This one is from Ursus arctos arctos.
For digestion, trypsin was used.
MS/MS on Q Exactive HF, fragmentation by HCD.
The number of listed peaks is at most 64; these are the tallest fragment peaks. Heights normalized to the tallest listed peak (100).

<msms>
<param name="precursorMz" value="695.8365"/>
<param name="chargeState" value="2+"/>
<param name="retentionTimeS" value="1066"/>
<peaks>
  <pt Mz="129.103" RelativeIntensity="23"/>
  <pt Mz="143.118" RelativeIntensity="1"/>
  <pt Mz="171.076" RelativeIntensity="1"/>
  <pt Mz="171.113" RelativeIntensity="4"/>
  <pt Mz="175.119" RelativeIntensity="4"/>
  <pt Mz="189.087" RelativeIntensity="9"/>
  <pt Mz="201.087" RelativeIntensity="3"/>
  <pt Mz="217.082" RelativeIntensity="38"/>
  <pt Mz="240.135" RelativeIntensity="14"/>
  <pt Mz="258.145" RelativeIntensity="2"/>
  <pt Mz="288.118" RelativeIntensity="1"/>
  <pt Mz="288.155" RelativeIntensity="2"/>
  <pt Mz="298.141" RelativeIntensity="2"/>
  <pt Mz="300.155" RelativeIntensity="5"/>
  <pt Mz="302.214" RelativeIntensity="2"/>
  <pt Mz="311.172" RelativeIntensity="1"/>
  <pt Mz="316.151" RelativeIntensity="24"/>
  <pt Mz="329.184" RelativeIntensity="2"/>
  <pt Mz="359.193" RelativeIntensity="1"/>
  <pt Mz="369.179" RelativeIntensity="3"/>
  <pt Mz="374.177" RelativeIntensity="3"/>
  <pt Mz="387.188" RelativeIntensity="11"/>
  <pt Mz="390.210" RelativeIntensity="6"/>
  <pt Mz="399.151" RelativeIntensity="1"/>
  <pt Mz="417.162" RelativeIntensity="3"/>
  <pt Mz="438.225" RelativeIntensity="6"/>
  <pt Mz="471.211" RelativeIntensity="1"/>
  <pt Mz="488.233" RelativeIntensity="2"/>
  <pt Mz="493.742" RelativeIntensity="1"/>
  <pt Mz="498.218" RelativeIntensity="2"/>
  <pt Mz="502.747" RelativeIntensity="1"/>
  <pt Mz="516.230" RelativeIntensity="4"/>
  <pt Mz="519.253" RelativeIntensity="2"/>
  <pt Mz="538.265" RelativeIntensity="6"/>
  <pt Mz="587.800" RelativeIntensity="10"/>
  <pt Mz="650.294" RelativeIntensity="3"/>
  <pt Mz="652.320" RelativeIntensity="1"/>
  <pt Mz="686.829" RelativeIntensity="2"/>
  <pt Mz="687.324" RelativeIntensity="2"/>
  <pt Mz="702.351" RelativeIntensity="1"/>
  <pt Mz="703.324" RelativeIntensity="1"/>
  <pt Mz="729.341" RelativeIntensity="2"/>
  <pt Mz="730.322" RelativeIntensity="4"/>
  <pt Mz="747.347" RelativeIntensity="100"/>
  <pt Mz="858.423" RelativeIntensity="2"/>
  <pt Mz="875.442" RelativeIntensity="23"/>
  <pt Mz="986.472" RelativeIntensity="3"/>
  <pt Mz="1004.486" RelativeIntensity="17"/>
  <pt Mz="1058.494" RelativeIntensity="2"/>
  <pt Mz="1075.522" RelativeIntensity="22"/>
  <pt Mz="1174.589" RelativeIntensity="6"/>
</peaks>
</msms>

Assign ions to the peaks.
y1 +R at 175.119 | y3 +TN at 390.210 | y4 +E at 519.253 | y5 +M at 650.294 | y6 +P at 747.347 | y6^2+ at 374.177 | y7 +K at 875.442 | y7^2+ at 438.225 | y8 +E at 1004.486 | y8^2+ at 502.747 | y9 +A at 1075.522 | y9^2+ at 538.265 | y10 +V at 1174.589 | y10^2+ at 587.800 | y11^2+ +E at 652.320 | b2 +SE at 217.082 | b3 +V at 316.151 | b4 +A at 387.188 | b5 +E at 516.230 | y6-18 at 729.341 | y6-17 at 730.322 | y7-17 at 858.423 | y8-18 at 986.472 | y8-18^2+ at 493.742 | y9-17 at 1058.494 | b3-18 at 298.141 | b4-18 at 369.179 | b5-18 at 498.218 | a2 at 189.087 | a3 at 288.155 | a4 at 359.193 | a5 at 488.233 | prec-18^2+ at 686.829 | prec-17^2+ at 687.324 | int(VA-28) at 143.118 | int(VA) at 171.113 | int(AE) at 201.087 | int(EK-18) at 240.135 | int(EK) at 258.145 | int(EVA) at 300.155 | int(AEK-18) at 311.172 | int(AEK) at 329.184

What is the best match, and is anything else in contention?
1. SEVAEKPMETNR, 99%